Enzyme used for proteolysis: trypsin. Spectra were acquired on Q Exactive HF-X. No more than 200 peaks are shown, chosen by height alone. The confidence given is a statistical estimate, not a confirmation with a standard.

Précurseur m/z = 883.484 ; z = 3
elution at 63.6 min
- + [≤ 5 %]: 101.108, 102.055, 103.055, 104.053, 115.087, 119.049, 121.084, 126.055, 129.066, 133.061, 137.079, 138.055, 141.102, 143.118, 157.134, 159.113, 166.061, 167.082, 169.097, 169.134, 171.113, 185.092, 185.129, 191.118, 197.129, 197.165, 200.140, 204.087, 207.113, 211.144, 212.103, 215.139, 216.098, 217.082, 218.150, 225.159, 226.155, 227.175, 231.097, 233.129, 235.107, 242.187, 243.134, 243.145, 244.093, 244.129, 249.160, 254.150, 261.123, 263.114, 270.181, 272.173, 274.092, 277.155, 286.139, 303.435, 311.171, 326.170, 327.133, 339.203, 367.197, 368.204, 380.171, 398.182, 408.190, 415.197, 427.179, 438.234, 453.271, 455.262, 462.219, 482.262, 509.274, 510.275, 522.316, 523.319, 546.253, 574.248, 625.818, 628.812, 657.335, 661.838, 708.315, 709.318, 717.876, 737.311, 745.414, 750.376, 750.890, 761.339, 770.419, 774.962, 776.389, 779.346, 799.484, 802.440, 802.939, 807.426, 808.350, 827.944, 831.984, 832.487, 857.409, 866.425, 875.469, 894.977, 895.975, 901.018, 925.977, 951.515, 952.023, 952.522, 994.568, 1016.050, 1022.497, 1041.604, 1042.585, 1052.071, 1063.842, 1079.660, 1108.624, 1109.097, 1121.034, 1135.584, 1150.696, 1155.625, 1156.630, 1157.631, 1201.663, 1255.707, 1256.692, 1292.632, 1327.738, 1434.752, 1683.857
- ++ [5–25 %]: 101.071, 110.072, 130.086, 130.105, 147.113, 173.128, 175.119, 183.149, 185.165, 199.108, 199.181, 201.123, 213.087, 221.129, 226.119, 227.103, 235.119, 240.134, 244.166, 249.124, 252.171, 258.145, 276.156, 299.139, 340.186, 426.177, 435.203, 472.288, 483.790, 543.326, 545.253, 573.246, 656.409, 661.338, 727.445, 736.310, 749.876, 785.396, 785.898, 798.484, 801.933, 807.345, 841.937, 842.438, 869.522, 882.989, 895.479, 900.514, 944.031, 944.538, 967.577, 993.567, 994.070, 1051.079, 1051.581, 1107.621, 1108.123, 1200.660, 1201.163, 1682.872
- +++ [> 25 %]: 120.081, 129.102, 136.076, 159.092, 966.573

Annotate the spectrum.
175.119 → y1
472.288 → y4
543.326 → y5
656.409 → y6
727.445 → y7
798.484 → y8
869.522 → y9
966.573 → y10
483.790 → y10 2+
1079.660 → y11
1150.696 → y12
774.962 → y15 2+
831.984 → y16 2+
900.514 → y17 2+
944.031 → y18 2+
993.567 → y19 2+
1051.079 → y20 2+
1107.621 → y21 2+
1200.660 → y22 2+
249.124 → b2
435.203 → b3
628.812 → b10 2+
749.876 → b12 2+
785.396 → b13 2+
1682.872 → b14
841.937 → b14 2+
925.977 → b16 2+
455.262 → y4-NH3
776.389 → b13-H2O 2+
221.129 → a2
240.134 → int PAA
311.171 → int PAAA
415.197 → int WLD
102.055 → immonium E
110.072 → immonium H
120.081 → immonium F
159.092 → immonium W
121.084 → immonium F iso1
750.376 → b12 2+ iso1
785.898 → b13 2+ iso1
799.484 → y8 iso1
832.487 → y16 2+ iso1
842.438 → b14 2+ iso1
901.018 → y17 2+ iso1
944.538 → y18 2+ iso1
967.577 → y10 iso1
994.070 → y19 2+ iso1
994.568 → y19 2+ iso2
1051.581 → y20 2+ iso1
1108.123 → y21 2+ iso1
1108.624 → y21 2+ iso2
1201.163 → y22 2+ iso1
1201.663 → y22 2+ iso2

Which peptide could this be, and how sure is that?
TFWLDVSHNRLEALPAAALAPLSR, confident